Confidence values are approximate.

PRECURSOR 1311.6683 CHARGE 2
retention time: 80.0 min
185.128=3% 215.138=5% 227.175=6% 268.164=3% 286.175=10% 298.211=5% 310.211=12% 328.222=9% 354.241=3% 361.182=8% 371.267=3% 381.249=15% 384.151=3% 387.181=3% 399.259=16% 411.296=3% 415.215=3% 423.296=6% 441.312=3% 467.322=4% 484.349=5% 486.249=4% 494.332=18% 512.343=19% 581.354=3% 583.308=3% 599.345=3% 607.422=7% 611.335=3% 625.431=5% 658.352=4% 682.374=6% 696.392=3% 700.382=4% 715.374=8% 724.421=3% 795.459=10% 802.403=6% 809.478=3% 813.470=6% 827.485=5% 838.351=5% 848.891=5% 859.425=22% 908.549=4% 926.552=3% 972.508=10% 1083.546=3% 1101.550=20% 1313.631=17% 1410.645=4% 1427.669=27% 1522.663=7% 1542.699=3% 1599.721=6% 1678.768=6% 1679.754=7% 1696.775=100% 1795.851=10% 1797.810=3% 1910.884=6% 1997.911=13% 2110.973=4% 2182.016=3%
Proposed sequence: LLTLAISDVPGDNPDEIGSGPTVADR
Certainty: very strong, 99%
Mods: none | Monoisotopic mass: 2621.3184 Da | Error: +1.4 ppm | Share of listed intensity explained: 82% | Cleavages seen: 19 of 25 | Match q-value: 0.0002 | Precursor neutral mass: 2621.322 Da
Marked peaks: int(LA) (185.128), int(LT) (215.138), b2 (227.175), int(TLA-18) (268.164), int(TLA) (286.175), int(LAI) (298.211), b3-18 (310.211), b3 (328.222), y3 (361.182), int(PGDN) (384.151), int(LTLA) (399.259), int(ISDV) (415.215), b4-18 (423.296), a5 (484.349), b5-18 (494.332), b5 (512.343), b6-18 (607.422), b6 (625.431), y6 (658.352), y7 (715.374), y8 (802.403), b8-18 (809.478), b8 (827.485), y17^2 (848.891), y9 (859.425), b9-18 (908.549), b9 (926.552), y10 (972.508), y11-18 (1083.546), y11 (1101.550), y13 (1313.631), y14-17 (1410.645), y14 (1427.669), y15 (1542.699), y16 (1599.721), y17-18 (1678.768), y17-17 (1679.754), y17 (1696.775), y18 (1795.851), y19 (1910.884), y20 (1997.911), y21 (2110.973), y22 (2182.016)

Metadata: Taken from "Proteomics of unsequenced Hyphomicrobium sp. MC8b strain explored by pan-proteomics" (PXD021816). The sample comes from Hyphomicrobium sp. MC8b. The sample: strain: MC8b; material: cells; medium: mineral minimal medium; time: exponential phase; genome: PRJEB40967. The proteins were cleaved with trypsin. Spectrometer: Q Exactive HF.